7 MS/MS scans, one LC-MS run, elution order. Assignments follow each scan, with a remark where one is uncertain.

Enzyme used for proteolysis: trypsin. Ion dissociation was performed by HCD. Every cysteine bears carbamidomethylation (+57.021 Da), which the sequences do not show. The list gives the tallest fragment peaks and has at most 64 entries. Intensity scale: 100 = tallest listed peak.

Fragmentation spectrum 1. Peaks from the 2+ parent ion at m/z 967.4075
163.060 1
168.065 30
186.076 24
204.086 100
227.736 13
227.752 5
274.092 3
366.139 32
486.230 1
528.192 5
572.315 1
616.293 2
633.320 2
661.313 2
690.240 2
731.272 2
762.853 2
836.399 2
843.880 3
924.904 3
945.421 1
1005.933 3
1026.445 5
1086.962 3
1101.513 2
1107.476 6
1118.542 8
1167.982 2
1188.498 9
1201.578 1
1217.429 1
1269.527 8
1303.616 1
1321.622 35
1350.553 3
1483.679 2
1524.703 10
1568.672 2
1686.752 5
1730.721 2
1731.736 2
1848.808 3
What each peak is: no assignments
Peptide matches: no confident match
Observed mass: 1932.800 Da

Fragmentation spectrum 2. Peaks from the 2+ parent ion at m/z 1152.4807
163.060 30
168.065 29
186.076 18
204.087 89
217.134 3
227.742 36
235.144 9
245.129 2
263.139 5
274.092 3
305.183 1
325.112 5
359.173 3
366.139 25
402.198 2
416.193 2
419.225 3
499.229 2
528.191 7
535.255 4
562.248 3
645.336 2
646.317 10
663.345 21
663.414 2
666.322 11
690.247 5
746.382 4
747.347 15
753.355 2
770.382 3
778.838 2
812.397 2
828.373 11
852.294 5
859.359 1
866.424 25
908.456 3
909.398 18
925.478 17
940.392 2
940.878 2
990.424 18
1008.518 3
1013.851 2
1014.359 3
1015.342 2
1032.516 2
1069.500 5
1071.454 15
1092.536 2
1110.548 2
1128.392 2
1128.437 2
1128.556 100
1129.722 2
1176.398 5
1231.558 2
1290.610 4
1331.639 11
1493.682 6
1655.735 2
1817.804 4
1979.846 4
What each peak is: 305.18 is y3 +GTK, 419.23 is y4 +N, 663.35 is y6 +PF, 263.14 is b2 +YV, 402.20 is y4-NH3, 645.34 is y6-H2O, 646.32 is y6-NH3, 245.13 is b2-H2O, 235.14 is a2, 168.07 is HexNAc-2H2O oxonium, 186.08 is HexNAc-H2O oxonium, 204.09 is HexNAc oxonium, 366.14 is HexHexNAc oxonium, 528.19 is Hex2HexNAc oxonium, 666.32 is Y2²⁺, 747.35 is Y3²⁺, 828.37 is Y4²⁺, 909.40 is Y5²⁺, 925.48 is Y0, 1128.56 is Y1, 1331.64 is Y2, 1493.68 is Y3, 1655.74 is Y4, 1817.80 is Y5, 359.17 is internal-PFN, 416.19 is internal-PFNG
Peptide matches: {"YVPFNGTK, glycosylated (about 1378 Da of glycan, composition uncertain)": "90%"}
Observed mass: 2302.947 Da

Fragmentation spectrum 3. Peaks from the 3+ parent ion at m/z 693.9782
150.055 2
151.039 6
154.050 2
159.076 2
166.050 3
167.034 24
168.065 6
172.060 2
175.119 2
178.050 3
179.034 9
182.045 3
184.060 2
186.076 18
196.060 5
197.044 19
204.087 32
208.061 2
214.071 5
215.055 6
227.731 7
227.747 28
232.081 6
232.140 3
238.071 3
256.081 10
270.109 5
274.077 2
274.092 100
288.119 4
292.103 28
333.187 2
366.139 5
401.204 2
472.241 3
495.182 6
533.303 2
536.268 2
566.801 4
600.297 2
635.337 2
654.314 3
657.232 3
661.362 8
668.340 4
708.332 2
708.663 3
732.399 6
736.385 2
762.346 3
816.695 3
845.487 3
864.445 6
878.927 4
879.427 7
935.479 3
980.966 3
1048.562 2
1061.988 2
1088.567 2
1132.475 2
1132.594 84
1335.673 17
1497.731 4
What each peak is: 175.12 is y1 +R, 232.14 is y2 +G, 333.19 is y3 +T, 533.30 is y5 +TV, 661.36 is y7 +GA, 732.40 is y8 +A, 845.49 is y9 +L, 159.08 is b2 +GT, 288.12 is b3 +E, 401.20 is b4 +L, 472.24 is b5 +A, 600.30 is b7 +GA, 270.11 is b3-H2O, 168.07 is HexNAc-2H2O oxonium, 186.08 is HexNAc-H2O oxonium, 204.09 is HexNAc oxonium, 274.09 is NeuAc-H2O oxonium, 292.10 is NeuAc oxonium, 366.14 is HexHexNAc oxonium, 566.80 is Y0²⁺, 657.23 is HexHexNAcNeuAc oxonium, 668.34 is Y1²⁺, 1132.59 is Y0, 1335.67 is Y1
Peptide matches: {"GTELAGATVTGR + O-linked sugar of composition HexNAc1Hex1NeuAc2 (+947.323 Da) (site open)": "90%"}
Observed mass: 2078.913 Da

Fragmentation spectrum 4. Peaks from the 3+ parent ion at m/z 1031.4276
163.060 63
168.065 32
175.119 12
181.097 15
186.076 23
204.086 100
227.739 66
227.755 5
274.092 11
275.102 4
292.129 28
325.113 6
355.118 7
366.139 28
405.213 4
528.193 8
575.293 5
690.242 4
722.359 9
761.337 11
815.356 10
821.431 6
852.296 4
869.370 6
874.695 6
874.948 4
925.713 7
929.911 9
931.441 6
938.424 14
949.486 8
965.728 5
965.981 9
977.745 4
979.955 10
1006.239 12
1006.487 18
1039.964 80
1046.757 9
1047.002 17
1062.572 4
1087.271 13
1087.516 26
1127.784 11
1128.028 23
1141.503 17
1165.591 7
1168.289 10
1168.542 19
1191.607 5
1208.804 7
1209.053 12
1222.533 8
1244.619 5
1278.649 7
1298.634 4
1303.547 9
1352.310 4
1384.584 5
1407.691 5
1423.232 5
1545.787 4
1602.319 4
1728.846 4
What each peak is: 175.12 is y1 +R, 575.29 is y4 +WVD, 722.36 is y5 +F, 821.43 is y6 +V, 949.49 is y7 +Q, 1062.57 is y8 +L, 1191.61 is y9 +E, 1278.65 is y10 +S, 1407.69 is y11 +E, 355.12 is b3 +CGH, 168.07 is HexNAc-2H2O oxonium, 186.08 is HexNAc-H2O oxonium, 204.09 is HexNAc oxonium, 366.14 is HexHexNAc oxonium, 528.19 is Hex2HexNAc oxonium, 761.34 is Y2³⁺, 815.36 is Y3³⁺, 869.37 is Y4³⁺, 938.42 is Y0²⁺, 1039.96 is Y1²⁺, 1141.50 is Y2²⁺, 1222.53 is Y3²⁺, 1303.55 is Y4²⁺, 1384.58 is Y5²⁺
Peptide matches: {"CGHNESELQVFWVDR carrying about 1216 Da of N-glycan of unsettled composition": "90%"}
Observed mass: 3091.261 Da

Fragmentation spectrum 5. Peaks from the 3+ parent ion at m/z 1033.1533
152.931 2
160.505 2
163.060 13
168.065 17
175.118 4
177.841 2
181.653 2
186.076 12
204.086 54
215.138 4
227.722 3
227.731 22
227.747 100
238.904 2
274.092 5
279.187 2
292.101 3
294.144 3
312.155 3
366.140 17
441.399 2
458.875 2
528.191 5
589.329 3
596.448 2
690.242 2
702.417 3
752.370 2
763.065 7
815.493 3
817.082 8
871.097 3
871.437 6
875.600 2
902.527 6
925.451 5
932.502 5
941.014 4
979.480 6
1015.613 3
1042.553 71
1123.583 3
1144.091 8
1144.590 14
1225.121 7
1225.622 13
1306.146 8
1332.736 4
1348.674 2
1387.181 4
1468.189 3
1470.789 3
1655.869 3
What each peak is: 175.12 is y1 +R, 589.33 is y5, 702.42 is y6 +I, 815.49 is y7 +I, 902.53 is y8 +S, 1015.61 is y9 +I, 752.37 is b6, 312.16 is b3-H2O, 215.14 is a2, 168.07 is HexNAc-2H2O oxonium, 186.08 is HexNAc-H2O oxonium, 204.09 is HexNAc oxonium, 366.14 is HexHexNAc oxonium, 528.19 is Hex2HexNAc oxonium, 763.07 is Y2³⁺, 817.08 is Y3³⁺, 871.10 is Y4³⁺, 941.01 is Y0²⁺, 1042.55 is Y1²⁺, 1144.09 is Y2²⁺, 1225.12 is Y3²⁺, 1306.15 is Y4²⁺, 1387.18 is Y5²⁺, 871.44 is Y4³⁺ iso1, 1144.59 is Y2²⁺ iso1, 1225.62 is Y3²⁺ iso1
Peptide matches: {"ELSVWHNISIIATEIR, glycosylated (about 1216 Da of glycan, composition uncertain)": "90%"}
Observed mass: 3096.438 Da

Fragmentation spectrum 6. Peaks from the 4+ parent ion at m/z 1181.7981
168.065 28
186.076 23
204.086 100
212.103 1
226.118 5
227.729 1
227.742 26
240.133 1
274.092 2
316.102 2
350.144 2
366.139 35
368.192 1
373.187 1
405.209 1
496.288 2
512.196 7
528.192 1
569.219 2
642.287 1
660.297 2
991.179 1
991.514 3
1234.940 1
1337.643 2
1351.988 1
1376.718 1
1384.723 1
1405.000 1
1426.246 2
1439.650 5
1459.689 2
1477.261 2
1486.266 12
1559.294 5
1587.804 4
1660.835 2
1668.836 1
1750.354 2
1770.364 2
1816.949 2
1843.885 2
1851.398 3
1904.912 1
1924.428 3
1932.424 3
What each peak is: no assignments
Peptide matches: no peptide assigned
Observed mass: 4723.163 Da

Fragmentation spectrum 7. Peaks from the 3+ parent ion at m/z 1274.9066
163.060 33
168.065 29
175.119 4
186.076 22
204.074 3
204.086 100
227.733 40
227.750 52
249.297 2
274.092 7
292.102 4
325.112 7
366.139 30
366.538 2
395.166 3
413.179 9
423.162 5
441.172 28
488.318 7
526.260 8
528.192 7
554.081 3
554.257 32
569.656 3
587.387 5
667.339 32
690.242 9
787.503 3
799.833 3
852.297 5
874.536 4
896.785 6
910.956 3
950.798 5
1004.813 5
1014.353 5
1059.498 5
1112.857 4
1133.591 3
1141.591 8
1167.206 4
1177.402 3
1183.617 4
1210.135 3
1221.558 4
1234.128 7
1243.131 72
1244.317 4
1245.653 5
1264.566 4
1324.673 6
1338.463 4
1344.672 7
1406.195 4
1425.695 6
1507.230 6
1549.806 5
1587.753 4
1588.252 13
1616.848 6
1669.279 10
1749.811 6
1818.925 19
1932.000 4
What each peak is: 175.12 is y1 +R, 488.32 is y4 +SLI, 587.39 is y5 +V, 787.50 is y7 +SL, 874.54 is y8 +S, 441.17 is b4, 554.26 is b5 +I, 667.34 is b6 +I, 423.16 is b4-H2O, 413.18 is a4, 526.26 is a5, 168.07 is HexNAc-2H2O oxonium, 186.08 is HexNAc-H2O oxonium, 204.09 is HexNAc oxonium, 366.14 is HexHexNAc oxonium, 528.19 is Hex2HexNAc oxonium, 896.79 is Y2³⁺, 950.80 is Y3³⁺, 1004.81 is Y4³⁺, 1141.59 is Y0²⁺, 1243.13 is Y1²⁺, 1344.67 is Y2²⁺, 1425.70 is Y3²⁺, 1587.75 is Y5²⁺, 1588.25 is Y5²⁺ iso1
Peptide matches: {"DSTHIIPGDNPFNSSLVSLIR, glycosylated (about 1541 Da of glycan, composition uncertain)": "90%"}
Observed mass: 3821.698 Da